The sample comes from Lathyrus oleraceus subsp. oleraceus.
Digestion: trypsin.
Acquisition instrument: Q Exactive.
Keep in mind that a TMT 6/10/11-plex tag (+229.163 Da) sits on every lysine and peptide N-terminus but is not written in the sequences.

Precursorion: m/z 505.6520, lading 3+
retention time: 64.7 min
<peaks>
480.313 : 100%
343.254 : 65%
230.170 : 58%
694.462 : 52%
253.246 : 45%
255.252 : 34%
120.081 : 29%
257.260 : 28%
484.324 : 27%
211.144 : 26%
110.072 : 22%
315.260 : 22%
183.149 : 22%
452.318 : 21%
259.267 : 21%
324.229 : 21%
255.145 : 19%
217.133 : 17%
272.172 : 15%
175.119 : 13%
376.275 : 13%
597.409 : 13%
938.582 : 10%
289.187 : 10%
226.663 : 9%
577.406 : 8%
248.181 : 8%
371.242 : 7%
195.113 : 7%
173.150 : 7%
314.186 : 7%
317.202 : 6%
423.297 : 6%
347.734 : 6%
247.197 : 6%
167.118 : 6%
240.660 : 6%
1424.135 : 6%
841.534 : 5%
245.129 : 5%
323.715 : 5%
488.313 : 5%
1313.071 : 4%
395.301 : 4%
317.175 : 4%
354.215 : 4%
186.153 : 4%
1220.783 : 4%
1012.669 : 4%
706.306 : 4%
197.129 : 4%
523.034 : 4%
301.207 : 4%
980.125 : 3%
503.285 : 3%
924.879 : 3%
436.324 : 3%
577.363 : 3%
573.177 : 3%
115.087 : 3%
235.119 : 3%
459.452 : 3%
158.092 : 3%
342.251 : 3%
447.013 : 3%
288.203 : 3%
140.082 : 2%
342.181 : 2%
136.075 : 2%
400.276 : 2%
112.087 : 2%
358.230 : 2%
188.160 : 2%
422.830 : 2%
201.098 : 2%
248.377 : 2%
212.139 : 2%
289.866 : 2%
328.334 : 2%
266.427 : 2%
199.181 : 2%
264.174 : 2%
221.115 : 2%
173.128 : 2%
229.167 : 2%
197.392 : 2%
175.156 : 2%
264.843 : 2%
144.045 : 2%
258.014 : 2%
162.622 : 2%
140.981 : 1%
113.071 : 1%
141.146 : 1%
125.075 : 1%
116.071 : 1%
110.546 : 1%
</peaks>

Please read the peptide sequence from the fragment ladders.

Precursor: m/z 505.6520; charge: 3+; neutral mass: 1513.934 Da.

From a start of water plus a proton (19.018), the y ions read from the C-terminal end:
y1 175.119: +156.101 = R
y2 272.172: +97.053 = P
y3 371.242: +99.070 = V
y4 484.324: +113.082 = L/I
y5 597.409: +113.085 = L/I
y6 694.462: +97.053 = P
y7 841.534: +147.072 = F
y8 938.582: +97.048 = P
Spacing between the final y ion and MH+: 576.36 = a gap, not read here

Beginning at a proton (1.007), read the b ions from the N-terminus:
b1 343.254: +342.247 = L/I with the terminal +229.16
b2 480.313: +137.059 = H
b3 577.363: +97.050 = P

The match is LHPPFPLLVPR (calculated mass 1513.934 Da). The steps do not tell L from I, so the letters chosen there are not shown by the ladders.

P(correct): 99%
What each peak is: 110.072: imm. H, 112.087: imm. R-NH3, 120.081: imm. F, 158.092: y1-NH3, 167.118: internal-PP-CO, 175.119: y1, 183.149: internal-PL-CO, 195.113: internal-PP, 197.129: internal-VP, 211.144: internal-PL, 217.133: internal-PF-CO, 230.170: tag ion, 235.119: internal-HP, 240.660: b2²⁺, 245.129: internal-PF, 255.145: y2-NH3, 272.172: y2, 289.187: b3²⁺, 315.260: a1, 324.229: internal-PLL, 342.181: internal-PPF, 343.254: b1, 347.734: y6²⁺, 354.215: y3-NH3, 371.242: y3, 423.297: internal-PLLV, 452.318: a2, 480.313: b2, 484.324: y4, 577.363: b3, 597.409: y5, 694.462: y6, 841.534: y7, 938.582: y8